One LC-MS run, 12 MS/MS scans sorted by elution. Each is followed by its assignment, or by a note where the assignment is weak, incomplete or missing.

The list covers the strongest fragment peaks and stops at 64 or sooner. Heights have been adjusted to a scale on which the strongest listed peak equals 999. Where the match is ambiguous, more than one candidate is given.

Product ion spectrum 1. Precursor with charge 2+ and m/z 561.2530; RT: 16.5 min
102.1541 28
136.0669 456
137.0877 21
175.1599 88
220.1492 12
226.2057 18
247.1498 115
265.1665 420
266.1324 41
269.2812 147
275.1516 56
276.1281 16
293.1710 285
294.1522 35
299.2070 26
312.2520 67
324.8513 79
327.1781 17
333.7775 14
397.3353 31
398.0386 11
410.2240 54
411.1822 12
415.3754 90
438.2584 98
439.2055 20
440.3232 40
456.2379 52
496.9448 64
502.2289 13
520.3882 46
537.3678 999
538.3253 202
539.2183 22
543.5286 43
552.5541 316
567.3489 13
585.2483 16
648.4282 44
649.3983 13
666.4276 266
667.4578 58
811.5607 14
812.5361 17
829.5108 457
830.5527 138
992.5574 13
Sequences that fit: {"EYYEPQHR": "low"}
Annotation: none made

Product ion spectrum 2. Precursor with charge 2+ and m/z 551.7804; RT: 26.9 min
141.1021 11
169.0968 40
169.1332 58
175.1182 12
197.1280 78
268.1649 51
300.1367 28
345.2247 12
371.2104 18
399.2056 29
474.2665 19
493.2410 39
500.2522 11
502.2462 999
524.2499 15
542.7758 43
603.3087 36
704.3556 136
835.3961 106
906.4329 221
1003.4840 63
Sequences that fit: {"VPAMTEEVAR": "very high"}
Annotation:
141.1021 11 int. PA-CO
169.0968 40 int. PA
169.1332 58 a2
175.1182 12 y1
197.1280 78 b2
268.1649 51 b3
300.1367 28 int. PAM
345.2247 12 y3
371.2104 18 a4
399.2056 29 b4
474.2665 19 y4
493.2410 39 y9-H2O²⁺
500.2522 11 b5
502.2462 999 y9²⁺
524.2499 15 ?
542.7758 43 precursor-H2O²⁺
603.3087 36 y5
704.3556 136 y6
835.3961 106 y7
906.4329 221 y8
1003.4840 63 y9

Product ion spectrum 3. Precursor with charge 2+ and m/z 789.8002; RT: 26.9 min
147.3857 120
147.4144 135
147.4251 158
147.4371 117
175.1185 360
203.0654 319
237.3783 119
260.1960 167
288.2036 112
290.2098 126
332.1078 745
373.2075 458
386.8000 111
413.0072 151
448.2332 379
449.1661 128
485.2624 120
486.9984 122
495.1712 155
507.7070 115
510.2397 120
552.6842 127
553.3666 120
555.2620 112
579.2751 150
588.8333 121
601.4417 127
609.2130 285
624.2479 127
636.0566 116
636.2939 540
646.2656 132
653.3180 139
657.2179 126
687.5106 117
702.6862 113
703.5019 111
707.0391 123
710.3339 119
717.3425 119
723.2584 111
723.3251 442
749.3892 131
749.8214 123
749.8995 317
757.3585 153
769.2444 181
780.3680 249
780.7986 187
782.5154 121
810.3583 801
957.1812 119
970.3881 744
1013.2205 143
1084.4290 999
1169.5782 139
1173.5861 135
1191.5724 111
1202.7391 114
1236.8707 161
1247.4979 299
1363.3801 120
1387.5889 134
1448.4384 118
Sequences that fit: {"SDEYNC[+57.0215]SSGMC[+57.0215]IR": "very high"}
Annotation:
147.3857 120 ?
147.4144 135 ?
147.4251 158 ?
147.4371 117 ?
175.1185 360 y1
203.0654 319 b2
237.3783 119 ?
260.1960 167 ?
288.2036 112 y2
290.2098 126 ?
332.1078 745 b3
373.2075 458 ?
386.8000 111 ?
413.0072 151 ?
448.2332 379 y3
449.1661 128 ?
485.2624 120 ?
486.9984 122 ?
495.1712 155 b4
507.7070 115 ?
510.2397 120 ?
552.6842 127 ?
553.3666 120 ?
555.2620 112 ?
579.2751 150 y4
588.8333 121 ?
601.4417 127 ?
609.2130 285 b5
624.2479 127 y10²⁺
636.0566 116 ?
636.2939 540 y5
646.2656 132 ?
653.3180 139 ?
657.2179 126 ?
687.5106 117 ?
702.6862 113 ?
703.5019 111 ?
707.0391 123 ?
710.3339 119 ?
717.3425 119 ?
723.2584 111 ?
723.3251 442 y6
749.3892 131 ?
749.8214 123 ?
749.8995 317 ?
757.3585 153 ?
769.2444 181 b6
780.3680 249 ?
780.7986 187 precursor-H2O²⁺
782.5154 121 ?
810.3583 801 y7
957.1812 119 ?
970.3881 744 y8
1013.2205 143 ?
1084.4290 999 y9
1169.5782 139 ?
1173.5861 135 ?
1191.5724 111 ?
1202.7391 114 ?
1236.8707 161 ?
1247.4979 299 y10
1363.3801 120 ?
1387.5889 134 ?
1448.4384 118 ?

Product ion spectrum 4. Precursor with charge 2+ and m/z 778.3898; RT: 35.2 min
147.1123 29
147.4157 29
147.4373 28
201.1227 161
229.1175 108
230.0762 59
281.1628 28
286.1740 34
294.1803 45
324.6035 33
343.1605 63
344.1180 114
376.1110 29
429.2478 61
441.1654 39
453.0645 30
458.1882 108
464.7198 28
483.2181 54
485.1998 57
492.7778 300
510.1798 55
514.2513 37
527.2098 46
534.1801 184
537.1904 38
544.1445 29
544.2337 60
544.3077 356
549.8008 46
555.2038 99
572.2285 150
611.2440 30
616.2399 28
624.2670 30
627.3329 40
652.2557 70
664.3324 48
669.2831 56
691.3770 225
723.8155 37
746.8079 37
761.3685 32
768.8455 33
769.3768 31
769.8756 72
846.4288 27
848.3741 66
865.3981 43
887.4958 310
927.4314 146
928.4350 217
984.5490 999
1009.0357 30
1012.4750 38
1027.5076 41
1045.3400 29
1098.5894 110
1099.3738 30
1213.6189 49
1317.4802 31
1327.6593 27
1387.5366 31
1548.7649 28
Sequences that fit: {"DINDNPPVFPATQK": "very high"}
Annotation:
147.1123 29 y1
147.4157 29 ?
147.4373 28 ?
201.1227 161 a2
229.1175 108 b2
230.0762 59 int. ND
281.1628 28 ?
286.1740 34 ?
294.1803 45 int. PPV
324.6035 33 ?
343.1605 63 b3
344.1180 114 int. NDN
376.1110 29 ?
429.2478 61 y4-H2O
441.1654 39 b4-NH3
453.0645 30 ?
458.1882 108 b4
464.7198 28 ?
483.2181 54 ?
485.1998 57 ?
492.7778 300 y9²⁺
510.1798 55 ?
514.2513 37 ?
527.2098 46 ?
534.1801 184 ?
537.1904 38 ?
544.1445 29 ?
544.2337 60 a5
544.3077 356 y5
549.8008 46 y10²⁺
555.2038 99 b5-NH3
572.2285 150 b5
611.2440 30 ?
616.2399 28 ?
624.2670 30 ?
627.3329 40 ?
652.2557 70 b6-NH3
664.3324 48 y12²⁺
669.2831 56 b6
691.3770 225 y6
723.8155 37 ?
746.8079 37 ?
761.3685 32 ?
768.8455 33 ?
769.3768 31 precursor-H2O²⁺
769.8756 72 precursor-NH3²⁺
846.4288 27 ?
848.3741 66 b8-NH3
865.3981 43 b8
887.4958 310 y8
927.4314 146 ?
928.4350 217 ?
984.5490 999 y9
1009.0357 30 ?
1012.4750 38 b9
1027.5076 41 ?
1045.3400 29 ?
1098.5894 110 y10
1099.3738 30 ?
1213.6189 49 y11
1317.4802 31 ?
1327.6593 27 y12
1387.5366 31 ?
1548.7649 28 ?

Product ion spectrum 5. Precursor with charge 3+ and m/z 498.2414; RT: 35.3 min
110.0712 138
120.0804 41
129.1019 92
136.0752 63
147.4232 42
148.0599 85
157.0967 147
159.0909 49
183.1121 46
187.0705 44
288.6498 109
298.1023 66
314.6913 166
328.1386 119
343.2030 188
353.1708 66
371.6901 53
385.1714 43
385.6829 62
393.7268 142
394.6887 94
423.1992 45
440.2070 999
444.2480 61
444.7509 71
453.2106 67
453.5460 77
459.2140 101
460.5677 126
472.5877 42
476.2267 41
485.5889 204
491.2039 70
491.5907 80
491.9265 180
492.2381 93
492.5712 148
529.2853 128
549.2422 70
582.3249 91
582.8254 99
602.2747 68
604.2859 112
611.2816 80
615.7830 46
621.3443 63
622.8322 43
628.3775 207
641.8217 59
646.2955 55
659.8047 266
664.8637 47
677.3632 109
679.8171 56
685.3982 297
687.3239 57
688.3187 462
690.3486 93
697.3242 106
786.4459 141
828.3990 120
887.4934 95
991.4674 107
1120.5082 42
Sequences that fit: {"VGPTEYLSPDMQR": "high"}
Annotation:
110.0712 138 ?
120.0804 41 ?
129.1019 92 a2
136.0752 63 imm(Y)
147.4232 42 ?
148.0599 85 ?
157.0967 147 b2
159.0909 49 ?
183.1121 46 ?
187.0705 44 ?
288.6498 109 ?
298.1023 66 ?
314.6913 166 ?
328.1386 119 ?
343.2030 188 ?
353.1708 66 ?
371.6901 53 ?
385.1714 43 int. GPTE
385.6829 62 ?
393.7268 142 ?
394.6887 94 ?
423.1992 45 ?
440.2070 999 ?
444.2480 61 ?
444.7509 71 ?
453.2106 67 ?
453.5460 77 ?
459.2140 101 ?
460.5677 126 ?
472.5877 42 ?
476.2267 41 ?
485.5889 204 ?
491.2039 70 ?
491.5907 80 ?
491.9265 180 ?
492.2381 93 precursor-H2O³⁺
492.5712 148 precursor-NH3³⁺
529.2853 128 ?
549.2422 70 y4
582.3249 91 ?
582.8254 99 ?
602.2747 68 ?
604.2859 112 ?
611.2816 80 y10-H2O²⁺
615.7830 46 ?
621.3443 63 ?
622.8322 43 ?
628.3775 207 ?
641.8217 59 ?
646.2955 55 y5
659.8047 266 y11-H2O²⁺
664.8637 47 ?
677.3632 109 ?
679.8171 56 ?
685.3982 297 ?
687.3239 57 ?
688.3187 462 y12-H2O²⁺
690.3486 93 ?
697.3242 106 y12²⁺
786.4459 141 ?
828.3990 120 y7-H2O
887.4934 95 ?
991.4674 107 y8-H2O
1120.5082 42 y9-H2O

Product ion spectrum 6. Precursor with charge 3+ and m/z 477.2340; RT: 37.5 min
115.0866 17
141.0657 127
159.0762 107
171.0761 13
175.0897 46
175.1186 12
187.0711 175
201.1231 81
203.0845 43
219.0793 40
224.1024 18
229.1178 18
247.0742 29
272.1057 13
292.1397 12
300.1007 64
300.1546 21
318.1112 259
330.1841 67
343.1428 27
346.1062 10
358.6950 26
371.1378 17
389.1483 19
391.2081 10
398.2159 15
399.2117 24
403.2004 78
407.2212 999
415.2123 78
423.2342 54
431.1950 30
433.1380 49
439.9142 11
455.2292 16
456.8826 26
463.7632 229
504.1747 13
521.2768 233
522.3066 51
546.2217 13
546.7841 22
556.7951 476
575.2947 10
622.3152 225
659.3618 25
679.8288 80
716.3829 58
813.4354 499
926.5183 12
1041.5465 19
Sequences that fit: {"ADMADIPGHVFTR": "very high"}
Annotation:
115.0866 17 ?
141.0657 127 ?
159.0762 107 a2
171.0761 13 ?
175.0897 46 int. MA-CO
175.1186 12 y1
187.0711 175 b2
201.1231 81 int. DI-CO
203.0845 43 int. MA
219.0793 40 int. DM-CO
224.1024 18 ?
229.1178 18 int. DI
247.0742 29 int. DM
272.1057 13 ?
292.1397 12 int. PGH
300.1007 64 b3-H2O
300.1546 21 int. ADI
318.1112 259 b3
330.1841 67 y5²⁺
343.1428 27 ?
346.1062 10 ?
358.6950 26 y6²⁺
371.1378 17 b4-H2O
389.1483 19 b4
391.2081 10 int. PGHV
398.2159 15 y7-H2O²⁺
399.2117 24 ?
403.2004 78 ?
407.2212 999 y7²⁺
415.2123 78 y11³⁺
423.2342 54 y3
431.1950 30 int. MADI
433.1380 49 int. DMAD
439.9142 11 ?
455.2292 16 ?
456.8826 26 ?
463.7632 229 y8²⁺
504.1747 13 b5
521.2768 233 y9²⁺
522.3066 51 y4
546.2217 13 ?
546.7841 22 ?
556.7951 476 y10²⁺
575.2947 10 ?
622.3152 225 y11²⁺
659.3618 25 y5
679.8288 80 y12²⁺
716.3829 58 y6
813.4354 499 y7
926.5183 12 y8
1041.5465 19 y9

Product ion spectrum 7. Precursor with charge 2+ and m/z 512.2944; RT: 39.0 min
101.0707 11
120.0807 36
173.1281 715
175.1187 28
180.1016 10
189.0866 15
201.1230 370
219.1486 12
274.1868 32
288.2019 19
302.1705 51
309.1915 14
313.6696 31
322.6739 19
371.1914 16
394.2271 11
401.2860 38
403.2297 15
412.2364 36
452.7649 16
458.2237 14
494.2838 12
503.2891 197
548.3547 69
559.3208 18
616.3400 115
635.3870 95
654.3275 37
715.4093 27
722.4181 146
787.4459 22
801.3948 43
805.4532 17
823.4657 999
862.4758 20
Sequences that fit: {"TVTSSFLIR": "very high"}
Annotation:
101.0707 11 ?
120.0807 36 imm(F)
173.1281 715 a2
175.1187 28 y1
180.1016 10 ?
189.0866 15 int. TS
201.1230 370 b2
219.1486 12 ?
274.1868 32 ?
288.2019 19 y2
302.1705 51 b3
309.1915 14 y5-H2O²⁺
313.6696 31 ?
322.6739 19 ?
371.1914 16 b4-H2O
394.2271 11 ?
401.2860 38 y3
403.2297 15 y7-H2O²⁺
412.2364 36 y7²⁺
452.7649 16 y8-H2O²⁺
458.2237 14 b5-H2O
494.2838 12 ?
503.2891 197 precursor-H2O²⁺
548.3547 69 y4
559.3208 18 ?
616.3400 115 ?
635.3870 95 y5
654.3275 37 ?
715.4093 27 ?
722.4181 146 y6
787.4459 22 ?
801.3948 43 ?
805.4532 17 y7-H2O
823.4657 999 y7
862.4758 20 ?

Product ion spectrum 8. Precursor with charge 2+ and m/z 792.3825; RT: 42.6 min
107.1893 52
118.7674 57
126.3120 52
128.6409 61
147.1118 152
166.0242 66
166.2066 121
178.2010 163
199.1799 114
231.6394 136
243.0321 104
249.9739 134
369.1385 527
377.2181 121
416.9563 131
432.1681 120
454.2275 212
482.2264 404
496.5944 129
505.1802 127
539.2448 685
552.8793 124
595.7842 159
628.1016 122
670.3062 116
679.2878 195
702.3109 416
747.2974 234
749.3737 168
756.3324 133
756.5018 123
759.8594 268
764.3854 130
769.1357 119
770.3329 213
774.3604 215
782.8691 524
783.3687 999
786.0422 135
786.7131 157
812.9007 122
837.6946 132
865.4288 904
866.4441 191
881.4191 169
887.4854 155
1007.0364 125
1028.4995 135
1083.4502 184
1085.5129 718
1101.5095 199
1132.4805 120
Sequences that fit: {"QGEALGYPIYDETK": "high"}
Annotation:
107.1893 52 ?
118.7674 57 ?
126.3120 52 ?
128.6409 61 ?
147.1118 152 y1
166.0242 66 ?
166.2066 121 ?
178.2010 163 ?
199.1799 114 ?
231.6394 136 ?
243.0321 104 ?
249.9739 134 ?
369.1385 527 b4-NH3
377.2181 121 ?
416.9563 131 ?
432.1681 120 ?
454.2275 212 ?
482.2264 404 b5-NH3
496.5944 129 ?
505.1802 127 ?
539.2448 685 b6-NH3
552.8793 124 ?
595.7842 159 ?
628.1016 122 ?
670.3062 116 ?
679.2878 195 ?
702.3109 416 b7-NH3
747.2974 234 ?
749.3737 168 ?
756.3324 133 ?
756.5018 123 ?
759.8594 268 ?
764.3854 130 ?
769.1357 119 ?
770.3329 213 ?
774.3604 215 ?
782.8691 524 ?
783.3687 999 precursor-H2O²⁺
786.0422 135 ?
786.7131 157 ?
812.9007 122 ?
837.6946 132 ?
865.4288 904 y7
866.4441 191 ?
881.4191 169 ?
887.4854 155 ?
1007.0364 125 ?
1028.4995 135 y8
1083.4502 184 ?
1085.5129 718 y9
1101.5095 199 ?
1132.4805 120 ?

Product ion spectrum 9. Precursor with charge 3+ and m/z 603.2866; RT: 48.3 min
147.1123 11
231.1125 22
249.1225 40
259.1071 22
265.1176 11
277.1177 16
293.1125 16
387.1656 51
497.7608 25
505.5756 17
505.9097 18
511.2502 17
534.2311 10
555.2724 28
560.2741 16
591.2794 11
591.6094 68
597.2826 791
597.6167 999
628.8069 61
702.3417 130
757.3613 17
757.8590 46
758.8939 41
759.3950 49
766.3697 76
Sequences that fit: {"EFQFFDHHLMESIK": "high"}
Annotation:
147.1123 11 y1
231.1125 22 ?
249.1225 40 a2
259.1071 22 b2-H2O
265.1176 11 ?
277.1177 16 b2
293.1125 16 ?
387.1656 51 b3-H2O
497.7608 25 y8²⁺
505.5756 17 ?
505.9097 18 ?
511.2502 17 y12³⁺
534.2311 10 b4-H2O
555.2724 28 y9²⁺
560.2741 16 y13³⁺
591.2794 11 ?
591.6094 68 ?
597.2826 791 precursor-H2O³⁺
597.6167 999 precursor-NH3³⁺
628.8069 61 y10²⁺
702.3417 130 y11²⁺
757.3613 17 y12-H2O²⁺
757.8590 46 y12-NH3²⁺
758.8939 41 ?
759.3950 49 ?
766.3697 76 y12²⁺

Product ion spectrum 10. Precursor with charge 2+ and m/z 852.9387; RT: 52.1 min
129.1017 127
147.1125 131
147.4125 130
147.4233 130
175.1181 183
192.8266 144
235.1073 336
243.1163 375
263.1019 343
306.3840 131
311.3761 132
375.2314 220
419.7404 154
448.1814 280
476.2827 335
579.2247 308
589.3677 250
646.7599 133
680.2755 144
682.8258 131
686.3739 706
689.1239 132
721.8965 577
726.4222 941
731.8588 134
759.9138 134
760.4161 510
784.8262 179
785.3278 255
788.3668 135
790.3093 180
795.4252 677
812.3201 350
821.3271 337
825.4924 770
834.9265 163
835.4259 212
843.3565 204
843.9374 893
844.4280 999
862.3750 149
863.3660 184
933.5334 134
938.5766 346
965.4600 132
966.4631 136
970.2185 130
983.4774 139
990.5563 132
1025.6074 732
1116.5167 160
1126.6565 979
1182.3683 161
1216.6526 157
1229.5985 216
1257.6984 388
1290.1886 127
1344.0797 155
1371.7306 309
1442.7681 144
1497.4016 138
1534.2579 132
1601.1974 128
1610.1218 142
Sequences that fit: {"DFANMTSLVHLTLSR": "very high"}
Annotation:
129.1017 127 ?
147.1125 131 ?
147.4125 130 ?
147.4233 130 ?
175.1181 183 y1
192.8266 144 ?
235.1073 336 a2
243.1163 375 ?
263.1019 343 b2
306.3840 131 ?
311.3761 132 ?
375.2314 220 y3
419.7404 154 ?
448.1814 280 b4
476.2827 335 y4
579.2247 308 b5
589.3677 250 y5
646.7599 133 ?
680.2755 144 b6
682.8258 131 ?
686.3739 706 y12²⁺
689.1239 132 ?
721.8965 577 y13²⁺
726.4222 941 y6
731.8588 134 ?
759.9138 134 ?
760.4161 510 ?
784.8262 179 ?
785.3278 255 ?
788.3668 135 ?
790.3093 180 ?
795.4252 677 y14²⁺
812.3201 350 ?
821.3271 337 ?
825.4924 770 y7
834.9265 163 ?
835.4259 212 ?
843.3565 204 ?
843.9374 893 precursor-H2O²⁺
844.4280 999 precursor-NH3²⁺
862.3750 149 b8-H2O
863.3660 184 b8-NH3
933.5334 134 ?
938.5766 346 y8
965.4600 132 ?
966.4631 136 ?
970.2185 130 ?
983.4774 139 ?
990.5563 132 ?
1025.6074 732 y9
1116.5167 160 b10
1126.6565 979 y10
1182.3683 161 ?
1216.6526 157 ?
1229.5985 216 b11
1257.6984 388 y11
1290.1886 127 ?
1344.0797 155 ?
1371.7306 309 y12
1442.7681 144 y13
1497.4016 138 ?
1534.2579 132 ?
1601.1974 128 ?
1610.1218 142 ?

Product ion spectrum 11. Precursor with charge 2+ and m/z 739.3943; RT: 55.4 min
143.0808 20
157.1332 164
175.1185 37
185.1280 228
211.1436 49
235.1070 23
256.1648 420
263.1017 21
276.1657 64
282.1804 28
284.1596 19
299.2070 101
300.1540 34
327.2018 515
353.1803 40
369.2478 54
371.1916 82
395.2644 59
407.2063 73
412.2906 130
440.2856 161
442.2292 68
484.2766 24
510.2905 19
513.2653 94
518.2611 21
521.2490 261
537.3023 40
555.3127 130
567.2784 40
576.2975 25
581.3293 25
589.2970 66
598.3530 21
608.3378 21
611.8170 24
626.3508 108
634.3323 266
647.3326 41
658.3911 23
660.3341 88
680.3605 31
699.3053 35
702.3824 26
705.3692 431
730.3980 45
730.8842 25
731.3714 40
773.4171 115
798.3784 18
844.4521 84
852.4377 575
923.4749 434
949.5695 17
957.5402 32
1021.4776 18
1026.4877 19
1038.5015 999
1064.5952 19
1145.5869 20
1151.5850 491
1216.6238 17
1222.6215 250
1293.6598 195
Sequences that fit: {"ALAALDAFALNMTR": "very high"}
Annotation:
143.0808 20 int. AA
157.1332 164 a2
175.1185 37 y1
185.1280 228 b2
211.1436 49 ?
235.1070 23 ?
256.1648 420 b3
263.1017 21 ?
276.1657 64 y2
282.1804 28 ?
284.1596 19 ?
299.2070 101 a4
300.1540 34 int. ALD
327.2018 515 b4
353.1803 40 ?
369.2478 54 int. LAAL
371.1916 82 int. AALD
395.2644 59 ?
407.2063 73 y3
412.2906 130 a5
440.2856 161 b5
442.2292 68 ?
484.2766 24 ?
510.2905 19 ?
513.2653 94 ?
518.2611 21 ?
521.2490 261 y4
537.3023 40 b6-H2O
555.3127 130 b6
567.2784 40 ?
576.2975 25 y10²⁺
581.3293 25 ?
589.2970 66 ?
598.3530 21 a7
608.3378 21 b7-H2O
611.8170 24 y11²⁺
626.3508 108 b7
634.3323 266 y5
647.3326 41 y12²⁺
658.3911 23 ?
660.3341 88 ?
680.3605 31 ?
699.3053 35 ?
702.3824 26 ?
705.3692 431 y6
730.3980 45 ?
730.8842 25 precursor-NH3²⁺
731.3714 40 ?
773.4171 115 b8
798.3784 18 ?
844.4521 84 b9
852.4377 575 y7
923.4749 434 y8
949.5695 17 ?
957.5402 32 b10
1021.4776 18 y9-NH3
1026.4877 19 ?
1038.5015 999 y9
1064.5952 19 ?
1145.5869 20 ?
1151.5850 491 y10
1216.6238 17 ?
1222.6215 250 y11
1293.6598 195 y12

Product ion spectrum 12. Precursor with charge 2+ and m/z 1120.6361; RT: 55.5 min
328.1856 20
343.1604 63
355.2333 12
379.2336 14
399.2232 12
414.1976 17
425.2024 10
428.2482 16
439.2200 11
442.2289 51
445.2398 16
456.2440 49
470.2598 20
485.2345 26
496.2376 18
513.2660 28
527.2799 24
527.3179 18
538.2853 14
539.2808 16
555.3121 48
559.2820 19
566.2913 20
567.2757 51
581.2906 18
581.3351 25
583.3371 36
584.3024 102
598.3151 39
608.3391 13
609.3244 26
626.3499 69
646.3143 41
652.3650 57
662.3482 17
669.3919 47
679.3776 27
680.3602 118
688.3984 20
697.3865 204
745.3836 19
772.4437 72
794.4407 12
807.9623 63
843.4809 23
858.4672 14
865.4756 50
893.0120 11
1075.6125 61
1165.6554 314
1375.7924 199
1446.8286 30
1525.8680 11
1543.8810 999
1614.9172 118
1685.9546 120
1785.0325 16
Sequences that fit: {"LNDLVAAPAPIPPLLVSGGPGSGK": "very high"}
Annotation:
328.1856 20 int. DLV
343.1604 63 b3
355.2333 12 int. LVAA
379.2336 14 int. PAPI
399.2232 12 int. DLVA
414.1976 17 ?
425.2024 10 ?
428.2482 16 a4
439.2200 11 b4-NH3
442.2289 51 int. NDLV
445.2398 16 y5
456.2440 49 b4
470.2598 20 ?
485.2345 26 y6-NH3
496.2376 18 ?
513.2660 28 ?
527.2799 24 ?
527.3179 18 a5
538.2853 14 b5-NH3
539.2808 16 ?
555.3121 48 b5
559.2820 19 y7
566.2913 20 ?
567.2757 51 ?
581.2906 18 ?
581.3351 25 ?
583.3371 36 y13²⁺
584.3024 102 ?
598.3151 39 ?
608.3391 13 b6-H2O
609.3244 26 b6-NH3
626.3499 69 b6
646.3143 41 y8
652.3650 57 ?
662.3482 17 ?
669.3919 47 a7
679.3776 27 b7-H2O
680.3602 118 b7-NH3
688.3984 20 y15²⁺
697.3865 204 b7
745.3836 19 y9
772.4437 72 y17²⁺
794.4407 12 b8
807.9623 63 y18²⁺
843.4809 23 y19²⁺
858.4672 14 y10
865.4756 50 b9
893.0120 11 y20²⁺
1075.6125 61 b11
1165.6554 314 y13
1375.7924 199 y15
1446.8286 30 y16
1525.8680 11 y17-H2O
1543.8810 999 y17
1614.9172 118 y18
1685.9546 120 y19
1785.0325 16 y20

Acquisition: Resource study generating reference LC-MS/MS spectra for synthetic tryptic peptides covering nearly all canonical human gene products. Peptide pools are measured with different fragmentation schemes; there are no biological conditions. Sample conditions: run type: standard. Fragmentation used: HCD. These are synthetic peptides, not a digest.